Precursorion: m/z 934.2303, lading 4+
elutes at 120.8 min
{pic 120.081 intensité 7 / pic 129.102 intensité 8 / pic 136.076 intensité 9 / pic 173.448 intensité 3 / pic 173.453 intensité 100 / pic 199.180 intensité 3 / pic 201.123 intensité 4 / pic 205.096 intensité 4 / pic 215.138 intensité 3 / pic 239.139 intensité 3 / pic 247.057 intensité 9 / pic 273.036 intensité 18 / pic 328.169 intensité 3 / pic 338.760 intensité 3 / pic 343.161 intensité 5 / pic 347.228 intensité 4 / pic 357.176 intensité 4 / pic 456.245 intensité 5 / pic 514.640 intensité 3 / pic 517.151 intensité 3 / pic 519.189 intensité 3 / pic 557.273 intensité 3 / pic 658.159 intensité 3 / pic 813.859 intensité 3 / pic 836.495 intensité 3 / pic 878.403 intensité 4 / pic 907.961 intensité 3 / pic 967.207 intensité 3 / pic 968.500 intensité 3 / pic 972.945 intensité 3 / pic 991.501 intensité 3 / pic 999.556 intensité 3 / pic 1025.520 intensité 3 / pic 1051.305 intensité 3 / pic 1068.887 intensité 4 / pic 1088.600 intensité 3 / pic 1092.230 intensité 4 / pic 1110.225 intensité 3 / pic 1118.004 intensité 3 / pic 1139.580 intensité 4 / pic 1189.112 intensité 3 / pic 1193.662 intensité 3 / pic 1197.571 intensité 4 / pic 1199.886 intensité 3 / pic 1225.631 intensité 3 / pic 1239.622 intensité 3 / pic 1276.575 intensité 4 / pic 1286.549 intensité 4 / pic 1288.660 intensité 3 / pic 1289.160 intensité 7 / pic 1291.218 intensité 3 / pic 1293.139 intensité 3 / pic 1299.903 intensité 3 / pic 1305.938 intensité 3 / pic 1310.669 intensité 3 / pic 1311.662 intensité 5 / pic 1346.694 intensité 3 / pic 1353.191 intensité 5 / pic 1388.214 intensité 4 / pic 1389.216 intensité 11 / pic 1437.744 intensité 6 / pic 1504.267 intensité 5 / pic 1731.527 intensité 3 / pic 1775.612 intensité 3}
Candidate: FGVSAAPVMVAGAGAAVAAEAVEEKTEFDVILKDGGEK
Assignment confidence: about even
Observed mass: 3732.892 Da
Peak identities: 120.081 Imm-F | 129.102 y1-18 | 205.096 b2 | 968.500 y17^2 | 1139.580 y21^2 | 1189.112 y22^2 | 1288.660 y25^2 | 1289.160 y25^2 M+1 | 1388.214 y28^2 | 1437.744 y29^2

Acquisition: The study's record names Sulfurospirillum multivorans and Sulfurospirillum cavolei NBRC 109482. Sample conditions: material: cells; extract: crude extract, short SDS gel cleanup. The protein sample was treated with trypsin for digestion. Fragment spectra were generated by HCD and measured on Orbitrap Fusion.